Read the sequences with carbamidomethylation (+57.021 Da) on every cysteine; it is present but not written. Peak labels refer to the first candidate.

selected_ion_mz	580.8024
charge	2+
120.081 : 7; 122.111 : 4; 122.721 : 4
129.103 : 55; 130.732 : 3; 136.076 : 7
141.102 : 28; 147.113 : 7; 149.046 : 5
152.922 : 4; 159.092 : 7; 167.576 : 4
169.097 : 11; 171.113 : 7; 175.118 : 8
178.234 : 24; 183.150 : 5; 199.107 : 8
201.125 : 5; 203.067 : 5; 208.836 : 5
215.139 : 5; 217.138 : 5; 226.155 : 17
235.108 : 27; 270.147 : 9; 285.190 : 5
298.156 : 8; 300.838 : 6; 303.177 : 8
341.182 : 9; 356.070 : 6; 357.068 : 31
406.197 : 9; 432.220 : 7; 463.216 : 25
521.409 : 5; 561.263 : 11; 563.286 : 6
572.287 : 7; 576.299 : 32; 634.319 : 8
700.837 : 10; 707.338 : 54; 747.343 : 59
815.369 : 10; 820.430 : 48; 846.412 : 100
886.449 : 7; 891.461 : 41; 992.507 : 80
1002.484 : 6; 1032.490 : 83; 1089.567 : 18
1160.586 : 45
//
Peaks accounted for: 129.103 = y1-H2O+, 141.102 = a2+, 147.113 = y1+, 169.097 = b2+, 270.147 = b3+, 341.182 = b4+, 406.197 = y4+, 463.216 = y5+, 572.287 = precursor-NH3++, 576.299 = y6+, 707.338 = y7+, 820.430 = y8+, 891.461 = y9+, 992.507 = y10+, 1089.567 = y11+
Rank 1: APTALMLGSGDK
Assignment confidence: 99%
Mods: none
Chemical formula: C49H85N13O17S
Precursor error: -0.4 ppm
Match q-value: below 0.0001
Measured neutral mass: 1159.590 Da
Order not shown by the fragments: S9-D11

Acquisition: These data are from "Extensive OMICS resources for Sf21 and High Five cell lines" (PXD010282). The study covers Spodoptera frugiperda and Trichoplusia ni. The sample: strain: High Five; material: cells; extract: tryptic peptides, high pH reversed-phase prefractionated; method: MaxQuant Andromeda peak list, HCD FTMS. The sample was digested using trypsin. The software merged each recognised isotope cluster into one peak at charge 1.